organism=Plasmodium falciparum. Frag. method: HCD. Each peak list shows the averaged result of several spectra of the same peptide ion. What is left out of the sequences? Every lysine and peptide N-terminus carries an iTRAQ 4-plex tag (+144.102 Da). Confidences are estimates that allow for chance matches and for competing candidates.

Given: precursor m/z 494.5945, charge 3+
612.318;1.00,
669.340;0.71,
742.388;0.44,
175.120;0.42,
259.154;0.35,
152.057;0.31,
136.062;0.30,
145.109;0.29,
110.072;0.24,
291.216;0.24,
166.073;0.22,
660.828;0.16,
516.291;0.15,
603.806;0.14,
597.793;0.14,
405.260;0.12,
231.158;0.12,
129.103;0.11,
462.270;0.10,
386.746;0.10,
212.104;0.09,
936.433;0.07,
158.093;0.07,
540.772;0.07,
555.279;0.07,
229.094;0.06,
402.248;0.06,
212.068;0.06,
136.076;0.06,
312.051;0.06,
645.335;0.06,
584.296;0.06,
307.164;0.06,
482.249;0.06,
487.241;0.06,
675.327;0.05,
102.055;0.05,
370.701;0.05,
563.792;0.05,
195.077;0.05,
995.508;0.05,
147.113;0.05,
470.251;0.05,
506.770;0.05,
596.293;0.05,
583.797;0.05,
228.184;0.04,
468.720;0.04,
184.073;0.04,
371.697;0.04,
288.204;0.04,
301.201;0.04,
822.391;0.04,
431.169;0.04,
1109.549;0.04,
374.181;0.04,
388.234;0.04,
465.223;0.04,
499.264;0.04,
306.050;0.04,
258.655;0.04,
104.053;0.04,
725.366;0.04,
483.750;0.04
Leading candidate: NPNNRPENNIR (prob. 99%)
Chemical formula: C57[13C]3H100N23[15N]O20 | Monoisotopic mass: 1480.7617 Da | Bonds covered: 10 of 10 | Order not fixed by the main ion series: none
Interpreted peaks: 175.120 (y1 +R) | 288.204 (y2 +I) | 402.248 (y3 +N) | 516.291 (y4 +N) | 645.335 (y5 +E) | 742.388 (y6 +P) | 371.697 (y6++) | 506.770 (y8++ +NR) | 563.792 (y9++ +N) | 612.318 (y10++ +P) | 259.154 (b1 +N) | 470.251 (b3 +PN) | 584.296 (b4 +N) | 370.701 (b5++ +R) | 483.750 (b7++ +PE) | 540.772 (b8++ +N) | 597.793 (b9++ +N) | 158.093 (y1-NH3) | 499.264 (y4-NH3) | 725.366 (y6-NH3) | 995.508 (y8-NH3) | 1109.549 (y9-NH3) | 555.279 (y9-NH3++) | 603.806 (y10-NH3++) | 231.158 (a1) | 212.104 (int(PN)) | 229.094 (int(NN)) | 482.249 (int(PNNR)) | 102.055 (E immonium) | 145.109 (cleaved tag)